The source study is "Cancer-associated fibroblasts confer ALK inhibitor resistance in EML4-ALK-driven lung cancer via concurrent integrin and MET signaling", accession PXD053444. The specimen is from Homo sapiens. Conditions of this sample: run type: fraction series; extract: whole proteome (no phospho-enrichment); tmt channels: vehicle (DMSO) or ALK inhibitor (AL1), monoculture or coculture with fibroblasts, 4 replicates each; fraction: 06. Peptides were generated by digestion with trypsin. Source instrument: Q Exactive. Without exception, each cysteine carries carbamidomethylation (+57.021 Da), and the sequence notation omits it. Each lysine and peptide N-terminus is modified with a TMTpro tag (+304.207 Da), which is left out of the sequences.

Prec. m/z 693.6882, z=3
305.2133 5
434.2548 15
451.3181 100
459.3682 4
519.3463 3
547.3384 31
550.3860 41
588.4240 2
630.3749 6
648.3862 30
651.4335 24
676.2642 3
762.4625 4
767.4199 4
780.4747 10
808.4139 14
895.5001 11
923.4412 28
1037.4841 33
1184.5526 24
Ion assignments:
451.3181: y1 +K
550.3860: y2 +V
651.4335: y3 +T
780.4747: y4 +E
895.5001: y5 +D
434.2548: b1 +E
547.3384: b2 +I
648.3862: b3 +T
808.4139: b4 +C
923.4412: b5 +D
1037.4841: b6 +N
1184.5526: b7 +F
762.4625: y4-H2O
630.3749: b3-H2O
519.3463: a2
305.2133: tag ion
Possible peptides:
1. EITCDNFDETVK (99%)
Formula: C77[13C]14H145N17[15N]4O31S
Error: -2.9 ppm
Explained intensity: 97%
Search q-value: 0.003
Source protein: Structural maintenance of chromosomes flexible hinge domain-containing protein 1 (SMCHD1, A6NHR9)
Location: 81-92
Protein's organism: Homo sapiens
Precursor neutral mass: 2078.043 Da